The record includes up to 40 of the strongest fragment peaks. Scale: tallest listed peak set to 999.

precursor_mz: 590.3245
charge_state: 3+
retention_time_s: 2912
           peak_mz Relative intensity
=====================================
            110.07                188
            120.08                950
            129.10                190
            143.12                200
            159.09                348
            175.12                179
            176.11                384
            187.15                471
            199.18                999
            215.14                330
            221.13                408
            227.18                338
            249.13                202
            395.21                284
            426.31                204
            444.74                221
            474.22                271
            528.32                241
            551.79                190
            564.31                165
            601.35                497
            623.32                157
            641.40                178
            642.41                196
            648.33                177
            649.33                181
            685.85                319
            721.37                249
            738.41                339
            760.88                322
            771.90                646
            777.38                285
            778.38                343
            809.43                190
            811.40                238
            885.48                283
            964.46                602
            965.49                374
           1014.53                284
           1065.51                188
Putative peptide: LLTANELEFHGALQGR
ID confidence: 99%
Also possible: none found
Modifications: none; Elemental formula: C78H125N23O24; Theoretical neutral mass: 1767.9268 Da; Error: +14.1 ppm; Cleavages seen: 9 of 15; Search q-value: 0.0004; Precursor neutral mass: 1767.952 Da
Fragment ions: 110.07 Imm-H, 120.08 Imm-F, 175.12 y1, 187.15 int LT-CO, 199.18 a2, 215.14 int LT, 227.18 b2, 564.31 y10++, 601.35 y6, 685.85 y12++, 721.37 y13++, 738.41 y7, 771.90 y14++, 885.48 y8, 1014.53 y9

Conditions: Conditions of this sample: material: bacterial cells; medium: meat simulation medium; time: exponential growth phase. enzyme=trypsin. Instrument used: Q Exactive HF-X. Fragmentation used: HCD.